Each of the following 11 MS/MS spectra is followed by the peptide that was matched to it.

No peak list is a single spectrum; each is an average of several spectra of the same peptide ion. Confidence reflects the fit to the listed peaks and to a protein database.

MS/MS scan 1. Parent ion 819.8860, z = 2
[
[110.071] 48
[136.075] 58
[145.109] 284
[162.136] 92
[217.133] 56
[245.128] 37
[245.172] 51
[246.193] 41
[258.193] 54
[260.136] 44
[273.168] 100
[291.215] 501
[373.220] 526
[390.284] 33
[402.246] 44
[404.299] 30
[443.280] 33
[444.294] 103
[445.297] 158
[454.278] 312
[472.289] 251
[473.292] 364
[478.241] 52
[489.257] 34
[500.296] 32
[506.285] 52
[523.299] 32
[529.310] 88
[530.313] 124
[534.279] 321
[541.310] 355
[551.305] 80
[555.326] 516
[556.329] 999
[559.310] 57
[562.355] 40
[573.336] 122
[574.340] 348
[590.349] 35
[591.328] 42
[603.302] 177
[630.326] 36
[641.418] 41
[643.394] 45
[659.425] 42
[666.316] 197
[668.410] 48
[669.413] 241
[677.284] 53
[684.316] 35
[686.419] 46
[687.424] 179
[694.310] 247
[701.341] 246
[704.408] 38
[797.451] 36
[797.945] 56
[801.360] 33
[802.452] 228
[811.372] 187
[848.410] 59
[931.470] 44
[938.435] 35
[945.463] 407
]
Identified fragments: 291.215 is y1 +K(itraq4) | 454.278 is y2 +Y | 541.310 is y3 +S | 701.341 is y4 +C(cam) | 848.410 is y5 +F | 945.463 is y6 +P | 273.168 is b1 +(itraq4)-Q | 534.279 is b3 +FN | 694.310 is b4 +C(cam) | 938.435 is b6 +PF | 523.299 is y3-H2O | 684.316 is y4-NH3 | 677.284 is b4-NH3 | 245.172 is a1 | 506.285 is a3 | 666.316 is a4 | 811.372 is precursor-NH3++ | 136.075 is immonium Y | 145.109 is tag ion
Hits:
- (itraq4)-QFNC(cam)PFC(cam)SYK(itraq4), probability 99%
Matched intensity: 38%
Backbone bonds with an ion: 8 of 9

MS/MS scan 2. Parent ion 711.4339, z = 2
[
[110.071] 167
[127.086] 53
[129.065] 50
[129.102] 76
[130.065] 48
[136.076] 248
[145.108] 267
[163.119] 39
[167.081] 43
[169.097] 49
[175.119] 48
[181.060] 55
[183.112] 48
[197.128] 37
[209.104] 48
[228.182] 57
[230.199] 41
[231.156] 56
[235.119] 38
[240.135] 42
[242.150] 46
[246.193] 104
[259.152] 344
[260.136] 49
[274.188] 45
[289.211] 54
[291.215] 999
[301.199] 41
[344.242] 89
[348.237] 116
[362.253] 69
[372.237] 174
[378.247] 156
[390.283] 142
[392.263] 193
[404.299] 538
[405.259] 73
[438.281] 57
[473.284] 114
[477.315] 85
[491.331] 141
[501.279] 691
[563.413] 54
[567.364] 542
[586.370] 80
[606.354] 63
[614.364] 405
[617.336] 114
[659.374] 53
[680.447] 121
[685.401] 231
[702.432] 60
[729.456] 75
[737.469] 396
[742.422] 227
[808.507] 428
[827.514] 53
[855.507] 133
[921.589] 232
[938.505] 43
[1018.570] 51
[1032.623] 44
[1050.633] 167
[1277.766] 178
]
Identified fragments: 291.215 is y1 +K(itraq4) | 404.299 is y2 +L | 567.364 is y3 +Y | 680.447 is y4 +I | 737.469 is y5 +G | 808.507 is y6 +A | 921.589 is y7 +L | 1050.633 is y8 +E | 259.152 is b1 +(itraq4)-N | 372.237 is b2 +I | 501.279 is b3 +E | 614.364 is b4 +L | 685.401 is b5 +A | 742.422 is b6 +G | 855.507 is b7 +I | 1018.570 is b8 +Y | 274.188 is y1-NH3 | 1032.623 is y8-H2O | 231.156 is a1 | 344.242 is a2 | 473.284 is a3 | 586.370 is a4 | 827.514 is a7 | 702.432 is precursor-H2O++ | 129.065 is AG internal | 242.150 is LAG internal | 136.076 is immonium Y | 145.108 is tag ion
Hits:
- (itraq4)-NIELAGIYLK(itraq4), probability 99%
Matched intensity: 71%
Backbone bonds with an ion: 9 of 9

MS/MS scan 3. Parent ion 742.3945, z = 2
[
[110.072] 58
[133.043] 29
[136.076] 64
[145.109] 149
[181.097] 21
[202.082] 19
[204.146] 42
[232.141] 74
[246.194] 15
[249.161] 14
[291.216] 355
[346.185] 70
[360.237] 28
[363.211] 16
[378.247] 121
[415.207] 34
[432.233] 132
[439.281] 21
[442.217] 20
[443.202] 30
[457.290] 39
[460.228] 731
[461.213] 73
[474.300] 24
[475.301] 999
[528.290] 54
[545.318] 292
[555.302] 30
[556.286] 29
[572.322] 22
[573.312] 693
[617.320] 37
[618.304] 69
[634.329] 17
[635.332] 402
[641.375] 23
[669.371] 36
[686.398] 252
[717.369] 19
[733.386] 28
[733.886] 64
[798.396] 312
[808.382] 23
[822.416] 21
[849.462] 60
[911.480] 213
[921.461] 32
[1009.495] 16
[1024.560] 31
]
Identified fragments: 291.216 is y1 +K(itraq4) | 378.247 is y2 +S | 475.301 is y3 +P | 635.332 is y4 +C(cam) | 798.396 is y5 +Y | 911.480 is y6 +I | 1024.560 is y7 +I | 232.141 is b1 +(itraq4)-S | 346.185 is b2 +N | 460.228 is b3 +N | 573.312 is b4 +I | 686.398 is b5 +I | 849.462 is b6 +Y | 1009.495 is b7 +C(cam) | 360.237 is y2-H2O | 457.290 is y3-H2O | 617.320 is y4-H2O | 618.304 is y4-NH3 | 442.217 is b3-H2O | 443.202 is b3-NH3 | 555.302 is b4-H2O | 556.286 is b4-NH3 | 669.371 is b5-NH3 | 204.146 is a1 | 432.233 is a3 | 545.318 is a4 | 733.386 is precursor-H2O++ | 733.886 is precursor-NH3++ | 133.043 is immonium C(cam) | 136.076 is immonium Y | 145.109 is tag ion
Hits:
- (itraq4)-SNNIIYC(cam)PSK(itraq4), probability 99%
Matched intensity: 91%
Backbone bonds with an ion: 9 of 9

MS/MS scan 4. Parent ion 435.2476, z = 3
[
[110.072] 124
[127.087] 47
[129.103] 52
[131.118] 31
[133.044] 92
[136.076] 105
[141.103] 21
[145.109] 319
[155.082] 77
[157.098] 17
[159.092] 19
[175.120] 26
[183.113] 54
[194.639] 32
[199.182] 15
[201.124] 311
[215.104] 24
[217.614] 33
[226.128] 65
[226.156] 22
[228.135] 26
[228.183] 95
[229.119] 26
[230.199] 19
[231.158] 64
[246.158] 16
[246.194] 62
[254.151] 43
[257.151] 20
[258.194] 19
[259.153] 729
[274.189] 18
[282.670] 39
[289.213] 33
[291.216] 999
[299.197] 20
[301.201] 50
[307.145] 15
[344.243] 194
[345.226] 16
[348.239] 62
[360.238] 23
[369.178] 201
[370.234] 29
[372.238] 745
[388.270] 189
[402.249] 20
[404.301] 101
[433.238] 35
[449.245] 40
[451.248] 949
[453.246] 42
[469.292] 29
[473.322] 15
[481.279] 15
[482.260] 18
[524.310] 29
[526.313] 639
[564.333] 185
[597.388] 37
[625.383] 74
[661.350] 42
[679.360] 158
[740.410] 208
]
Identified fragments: 291.216 is y1 +K(itraq4) | 451.248 is y2 +C(cam) | 226.128 is y2++ | 564.333 is y3 +L | 282.670 is y3++ | 679.360 is y4 +D | 259.153 is b1 +(itraq4)-N | 372.238 is b2 +I | 469.292 is b3 +P | 526.313 is b4 +G | 625.383 is b5 +V | 740.410 is b6 +D | 274.189 is y1-NH3 | 433.238 is y2-H2O | 217.614 is y2-NH3++ | 661.350 is y4-H2O | 231.158 is a1 | 344.243 is a2 | 597.388 is a5 | 127.087 is PG-CO internal | 129.103 is GV-CO internal | 155.082 is PG internal | 157.098 is GV internal | 201.124 is DL-CO internal | 215.104 is VD internal | 229.119 is DL internal | 254.151 is PGV internal | 369.178 is PGVD internal | 482.260 is PGVDL internal | 133.044 is immonium C(cam) | 145.109 is tag ion
Hits:
- (itraq4)-NIPGVDLC(cam)K(itraq4), probability 99%
Matched intensity: 82%
Backbone bonds with an ion: 8 of 8

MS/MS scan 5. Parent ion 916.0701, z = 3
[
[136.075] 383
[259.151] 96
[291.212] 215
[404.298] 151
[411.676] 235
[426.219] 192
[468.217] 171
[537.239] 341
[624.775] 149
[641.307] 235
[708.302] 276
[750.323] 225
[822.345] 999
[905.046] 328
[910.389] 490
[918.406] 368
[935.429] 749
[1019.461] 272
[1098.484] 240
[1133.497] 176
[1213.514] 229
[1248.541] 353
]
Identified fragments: 426.219 is y3 +HNR | 641.307 is y5 +NT | 918.406 is y7 +NY | 1019.461 is y8 +T | 1133.497 is y9 +N | 259.151 is b1 +(itraq4)-N | 537.239 is b3 +YD | 708.302 is b5 +GN | 822.345 is b6 +N | 935.429 is b7 +I | 1098.484 is b8 +Y | 1213.514 is b9 +D | 910.389 is precursor-NH3+++ | 136.075 is immonium Y
Hits:
- (itraq4)-NYDGNNIYDTNANNTNYNTHNR, probability 99%
Matched intensity: 73%
Backbone bonds with an ion: 12 of 21

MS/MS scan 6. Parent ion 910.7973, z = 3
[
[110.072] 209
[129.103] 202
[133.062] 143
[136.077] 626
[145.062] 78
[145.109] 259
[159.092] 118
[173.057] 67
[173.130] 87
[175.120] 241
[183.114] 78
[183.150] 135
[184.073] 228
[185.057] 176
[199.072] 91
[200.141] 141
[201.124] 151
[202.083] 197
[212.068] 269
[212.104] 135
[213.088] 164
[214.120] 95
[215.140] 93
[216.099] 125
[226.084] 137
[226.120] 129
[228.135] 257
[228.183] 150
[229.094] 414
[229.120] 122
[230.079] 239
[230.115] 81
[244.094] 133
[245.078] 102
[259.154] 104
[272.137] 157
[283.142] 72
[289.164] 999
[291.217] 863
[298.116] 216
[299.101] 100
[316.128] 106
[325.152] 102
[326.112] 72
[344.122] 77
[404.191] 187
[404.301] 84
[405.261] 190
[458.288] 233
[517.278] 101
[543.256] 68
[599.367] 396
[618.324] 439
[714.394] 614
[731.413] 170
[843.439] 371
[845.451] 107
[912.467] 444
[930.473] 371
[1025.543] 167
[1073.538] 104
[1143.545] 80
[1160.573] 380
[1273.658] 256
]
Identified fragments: 175.120 is y1 +R | 289.164 is y2 +N | 404.191 is y3 +D | 517.278 is y4 +L | 618.324 is y5 +T | 731.413 is y6 +I | 845.451 is y7 +N | 1073.538 is y9 +NN | 1160.573 is y10 +S | 1273.658 is y11 +I | 259.154 is b1 +(itraq4)-N | 599.367 is b4 +NLL | 714.394 is b5 +D | 843.439 is b6 +E | 930.473 is b7 +S | 272.137 is y2-NH3 | 1143.545 is y10-NH3 | 912.467 is b7-H2O | 1025.543 is b8-H2O | 458.288 is a3 | 173.130 is SI-CO internal | 183.114 is SI-H2O internal | 184.073 is NS-H2O internal | 200.141 is NL-CO internal | 201.124 is SI internal | 202.083 is NS internal | 215.140 is IT internal | 228.135 is NL internal | 229.094 is NN internal | 229.120 is LD internal | 230.079 is DN internal | 245.078 is DE internal | 298.116 is NNS-H2O internal | 316.128 is NNS internal | 145.109 is tag ion
Hits:
- (itraq4)-NNLLDESINNSVISNNNITLDNR, probability 99%
Matched intensity: 64%
Backbone bonds with an ion: 15 of 22

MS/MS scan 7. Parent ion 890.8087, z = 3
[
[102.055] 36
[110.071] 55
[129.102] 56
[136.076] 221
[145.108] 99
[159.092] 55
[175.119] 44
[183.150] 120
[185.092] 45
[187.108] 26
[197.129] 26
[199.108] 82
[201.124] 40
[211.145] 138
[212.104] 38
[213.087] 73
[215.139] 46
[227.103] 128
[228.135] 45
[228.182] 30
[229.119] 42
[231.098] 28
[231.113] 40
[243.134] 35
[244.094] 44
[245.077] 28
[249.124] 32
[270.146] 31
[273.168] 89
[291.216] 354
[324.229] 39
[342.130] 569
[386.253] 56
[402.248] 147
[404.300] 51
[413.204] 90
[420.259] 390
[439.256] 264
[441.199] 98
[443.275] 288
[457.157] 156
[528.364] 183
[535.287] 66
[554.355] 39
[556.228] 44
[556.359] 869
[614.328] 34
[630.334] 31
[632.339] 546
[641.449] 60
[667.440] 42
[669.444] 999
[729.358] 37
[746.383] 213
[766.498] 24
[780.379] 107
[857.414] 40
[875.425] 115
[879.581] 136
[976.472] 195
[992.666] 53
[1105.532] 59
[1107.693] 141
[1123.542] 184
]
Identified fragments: 291.216 is y1 +K(itraq4) | 420.259 is y2 +E | 535.287 is y3 +D | 632.339 is y4 +P | 746.383 is y5 +N | 875.425 is y6 +E | 976.472 is y7 +T | 1123.542 is y8 +F | 273.168 is b1 +(itraq4)-Q | 386.253 is b2 +L | 443.275 is b3 +G | 556.359 is b4 +I | 669.444 is b5 +I | 766.498 is b6 +P | 879.581 is b7 +L | 992.666 is b8 +L | 1107.693 is b9 +D | 402.248 is y2-H2O | 614.328 is y4-H2O | 729.358 is y5-NH3 | 857.414 is y6-H2O | 1105.532 is y8-H2O | 528.364 is a4 | 641.449 is a5 | 183.150 is IP-CO internal | 185.092 is DP-CO internal | 199.108 is PE-CO internal | 201.124 is LD-CO internal | 211.145 is IP internal | 212.104 is NP internal | 213.087 is DP internal | 227.103 is PE internal | 229.119 is LD internal | 231.098 is TE internal | 231.113 is FT-H2O internal | 244.094 is EN internal | 245.077 is ED internal | 249.124 is FT internal | 324.229 is IIP internal | 342.130 is DPE internal | 439.256 is PLLD internal | 441.199 is PEDV internal | 457.157 is DPED internal | 102.055 is immonium E | 145.108 is tag ion
Hits:
- (itraq4)-QLGIIPLLDPEDVFTENPDEK(itraq4), probability 99%
Matched intensity: 87%
Backbone bonds with an ion: 17 of 20

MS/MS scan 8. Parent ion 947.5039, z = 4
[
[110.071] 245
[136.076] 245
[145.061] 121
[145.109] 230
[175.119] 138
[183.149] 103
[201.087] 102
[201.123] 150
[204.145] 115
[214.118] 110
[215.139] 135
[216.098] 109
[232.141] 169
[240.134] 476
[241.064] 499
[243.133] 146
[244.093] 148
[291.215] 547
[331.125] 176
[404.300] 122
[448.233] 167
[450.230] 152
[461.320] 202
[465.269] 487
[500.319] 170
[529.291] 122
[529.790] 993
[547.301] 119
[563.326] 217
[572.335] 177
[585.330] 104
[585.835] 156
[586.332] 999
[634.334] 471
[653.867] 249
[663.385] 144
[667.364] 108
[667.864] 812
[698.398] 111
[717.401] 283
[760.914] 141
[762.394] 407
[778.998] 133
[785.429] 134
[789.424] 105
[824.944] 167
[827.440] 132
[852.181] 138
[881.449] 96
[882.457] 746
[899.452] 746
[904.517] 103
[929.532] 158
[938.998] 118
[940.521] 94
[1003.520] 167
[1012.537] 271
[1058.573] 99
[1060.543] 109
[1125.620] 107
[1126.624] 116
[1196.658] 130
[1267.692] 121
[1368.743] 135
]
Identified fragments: 175.119 is y1 +R | 448.233 is y3 +LC(cam) | 547.301 is y4 +V | 634.334 is y5 +S | 762.394 is y6 +Q | 899.452 is y7 +H | 450.230 is y7++ | 1012.537 is y8 +I | 1125.620 is y9 +L | 1196.658 is y10 +A | 1267.692 is y11 +A | 1368.743 is y12 +T | 232.141 is b1 +(itraq4)-S | 929.532 is b6 | 465.269 is b6++ | 1058.573 is b7 +E | 529.790 is b7++ | 586.332 is b8++ +I | 667.864 is b9++ +Y | 717.401 is b10++ +V | 760.914 is b11++ +S | 789.424 is b12++ +G | 824.944 is b13++ +A | 882.457 is b14++ +D | 938.998 is b15++ +I | 1003.520 is b16++ +E | 1060.543 is b17++ +N | 529.291 is y4-H2O | 881.449 is y7-H2O | 204.145 is a1 | 145.061 is SG internal | 201.123 is SL internal | 214.118 is NV internal | 215.139 is LT internal | 216.098 is QS internal | 243.133 is EI internal | 244.093 is EN internal | 331.125 is SGAD internal | 698.398 is PNVK(itraq4)D internal | 827.440 is PNVK(itraq4)DE internal | 110.071 is immonium H | 136.076 is immonium Y | 145.109 is tag ion | 1126.624 is y9 13C
Hits:
- (itraq4)-SPNVK(itraq4)DEIYVSGADIENVSLTAALIHQSVLC(cam)R, probability 99%
Matched intensity: 73%
Backbone bonds with an ion: 24 of 31

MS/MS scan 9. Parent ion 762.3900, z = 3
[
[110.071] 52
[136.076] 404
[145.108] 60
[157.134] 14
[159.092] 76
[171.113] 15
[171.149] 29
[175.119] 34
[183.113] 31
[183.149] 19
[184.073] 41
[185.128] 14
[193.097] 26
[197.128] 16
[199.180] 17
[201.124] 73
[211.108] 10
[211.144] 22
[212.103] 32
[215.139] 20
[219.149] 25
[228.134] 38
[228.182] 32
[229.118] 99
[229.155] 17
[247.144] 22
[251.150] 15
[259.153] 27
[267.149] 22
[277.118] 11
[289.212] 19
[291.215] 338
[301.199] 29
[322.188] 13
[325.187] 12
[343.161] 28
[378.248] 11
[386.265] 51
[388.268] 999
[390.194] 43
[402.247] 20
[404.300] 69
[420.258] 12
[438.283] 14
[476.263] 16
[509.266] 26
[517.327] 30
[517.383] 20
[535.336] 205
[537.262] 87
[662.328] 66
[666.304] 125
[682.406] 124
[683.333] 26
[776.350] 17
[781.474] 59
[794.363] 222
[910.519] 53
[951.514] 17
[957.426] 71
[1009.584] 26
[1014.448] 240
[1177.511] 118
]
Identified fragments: 291.215 is y1 +K(itraq4) | 388.268 is y2 +P | 535.336 is y3 +F | 682.406 is y4 +F | 781.474 is y5 +V | 910.519 is y6 +E | 1009.584 is y7 +V | 259.153 is b1 +(itraq4)-N | 390.194 is b2 +M | 537.262 is b3 +F | 666.304 is b4 +E | 794.363 is b5 +Q | 957.426 is b6 +Y | 1014.448 is b7 +G | 1177.511 is b8 +Y | 517.327 is y3-H2O | 776.350 is b5-H2O | 509.266 is a3 | 201.124 is VE-CO internal | 211.108 is VE-H2O internal | 219.149 is VF-CO internal | 229.118 is VE internal | 247.144 is VF internal | 277.118 is FE internal | 136.076 is immonium Y | 145.108 is tag ion
Hits:
- (itraq4)-NMFEQYGYVVEVFFPK(itraq4), probability 99%
Matched intensity: 78%
Backbone bonds with an ion: 15 of 15

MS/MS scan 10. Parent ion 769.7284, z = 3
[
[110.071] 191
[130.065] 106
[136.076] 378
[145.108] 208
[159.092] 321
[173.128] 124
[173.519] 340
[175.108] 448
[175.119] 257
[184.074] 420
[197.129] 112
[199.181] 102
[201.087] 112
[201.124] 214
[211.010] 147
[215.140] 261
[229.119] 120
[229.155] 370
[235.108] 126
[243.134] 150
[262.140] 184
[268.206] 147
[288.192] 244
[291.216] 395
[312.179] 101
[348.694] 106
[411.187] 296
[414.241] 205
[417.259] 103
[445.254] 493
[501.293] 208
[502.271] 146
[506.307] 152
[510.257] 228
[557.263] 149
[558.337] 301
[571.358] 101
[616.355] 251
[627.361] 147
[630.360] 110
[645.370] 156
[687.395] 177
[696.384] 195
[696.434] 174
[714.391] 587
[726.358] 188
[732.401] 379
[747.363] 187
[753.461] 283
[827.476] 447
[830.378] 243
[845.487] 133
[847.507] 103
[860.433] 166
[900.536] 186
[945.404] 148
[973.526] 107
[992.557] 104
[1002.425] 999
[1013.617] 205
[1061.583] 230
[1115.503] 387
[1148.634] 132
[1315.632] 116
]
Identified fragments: 175.119 is y1 +R | 312.179 is y2 +H | 557.263 is y4 +NM | 830.378 is y6 +C(cam)L | 945.404 is y7 +D | 1002.425 is y8 +G | 1115.503 is y9 +I | 1315.632 is y11 +SL | 445.254 is b3 +(itraq4)-SNV | 558.337 is b4 +I | 645.370 is b5 +S | 732.401 is b6 +S | 845.487 is b7 +I | 992.557 is b8 +F | 627.361 is b5-H2O | 714.391 is b6-H2O | 827.476 is b7-H2O | 1061.583 is b9-H2O | 417.259 is a3 | 414.241 is NVIS internal | 110.071 is immonium H | 145.108 is tag ion
Hits:
- (itraq4)-SNVISSIFSLIGDC(cam)LNMHR, probability 99%
Matched intensity: 42%
Backbone bonds with an ion: 13 of 18

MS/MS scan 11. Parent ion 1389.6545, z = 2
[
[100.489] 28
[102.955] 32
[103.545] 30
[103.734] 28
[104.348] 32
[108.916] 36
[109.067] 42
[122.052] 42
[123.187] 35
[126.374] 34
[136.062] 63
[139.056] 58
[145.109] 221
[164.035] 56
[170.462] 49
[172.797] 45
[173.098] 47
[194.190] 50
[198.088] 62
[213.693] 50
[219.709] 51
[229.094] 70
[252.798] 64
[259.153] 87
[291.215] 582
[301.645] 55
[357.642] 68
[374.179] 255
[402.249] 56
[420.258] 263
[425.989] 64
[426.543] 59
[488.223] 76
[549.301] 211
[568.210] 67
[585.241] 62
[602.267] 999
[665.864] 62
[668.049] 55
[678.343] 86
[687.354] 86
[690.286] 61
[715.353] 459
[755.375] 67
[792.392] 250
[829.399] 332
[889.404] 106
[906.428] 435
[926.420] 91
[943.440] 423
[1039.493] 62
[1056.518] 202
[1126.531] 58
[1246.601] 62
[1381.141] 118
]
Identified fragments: 291.215 is y1 +K(itraq4) | 420.258 is y2 +E | 549.301 is y3 +E | 678.343 is y4 +E | 792.392 is y5 +N | 906.428 is y6 +N | 259.153 is b1 +(itraq4)-N | 374.179 is b2 +D | 488.223 is b3 +N | 602.267 is b4 +N | 715.353 is b5 +I | 829.399 is b6 +N | 943.440 is b7 +N | 1056.518 is b8 +L | 402.249 is y2-H2O | 889.404 is y6-NH3 | 585.241 is b4-NH3 | 926.420 is b7-NH3 | 1039.493 is b8-NH3 | 1126.531 is b9-NH3 | 687.354 is a5 | 1381.141 is precursor-NH3++ | 229.094 is NN internal | 145.109 is tag ion
Hits:
- (itraq4)-NDNNINNLSSGQENTINNEEEK(itraq4), probability 99%
Matched intensity: 78%
Backbone bonds with an ion: 14 of 21

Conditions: The sample under study is from Plasmodium falciparum. Precursor fragmentation: HCD.